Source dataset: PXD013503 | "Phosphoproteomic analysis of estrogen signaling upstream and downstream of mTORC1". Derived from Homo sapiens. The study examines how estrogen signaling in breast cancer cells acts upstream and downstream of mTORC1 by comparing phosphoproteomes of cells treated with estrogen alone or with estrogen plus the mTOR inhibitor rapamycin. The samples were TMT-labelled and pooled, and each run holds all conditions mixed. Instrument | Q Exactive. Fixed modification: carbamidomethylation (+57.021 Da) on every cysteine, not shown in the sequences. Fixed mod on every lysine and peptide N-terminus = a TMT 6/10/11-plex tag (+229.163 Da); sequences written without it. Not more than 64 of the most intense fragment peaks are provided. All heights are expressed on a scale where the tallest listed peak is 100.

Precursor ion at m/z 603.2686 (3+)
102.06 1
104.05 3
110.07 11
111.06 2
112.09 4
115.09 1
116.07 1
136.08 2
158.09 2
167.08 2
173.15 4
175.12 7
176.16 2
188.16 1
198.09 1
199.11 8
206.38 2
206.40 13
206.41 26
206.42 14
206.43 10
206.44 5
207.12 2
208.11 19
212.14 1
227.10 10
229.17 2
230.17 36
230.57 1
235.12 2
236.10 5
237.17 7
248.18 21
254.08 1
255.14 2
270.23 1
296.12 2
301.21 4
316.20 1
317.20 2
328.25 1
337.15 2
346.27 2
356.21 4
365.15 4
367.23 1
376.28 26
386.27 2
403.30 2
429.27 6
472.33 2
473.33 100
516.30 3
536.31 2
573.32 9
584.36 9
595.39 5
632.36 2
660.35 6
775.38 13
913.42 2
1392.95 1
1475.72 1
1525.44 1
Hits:
- AQSGSDS(+79.97)S(+79.97)PEPK (0.99)
Mods: phosphorylation on S7 and phosphorylation on S8
Matched intensity: 53%
From protein: Serine/arginine repetitive matrix protein 2 (SRRM2, Q9UQ35)
Location: 1614-1625
Species: Homo sapiens
Precursor neutral mass: 1806.784 Da
Explained peaks: 102.06 imm(E), 199.11 internal-PE-CO, 227.10 internal-PE, 230.17 whole tag, 237.17 y2 2+, 301.21 b1, 376.28 y1, 429.27 b2, 473.33 y2, 516.30 b3, 573.32 b4, 584.36 y3-H2O, 632.36 a5, 660.35 b5, 775.38 b6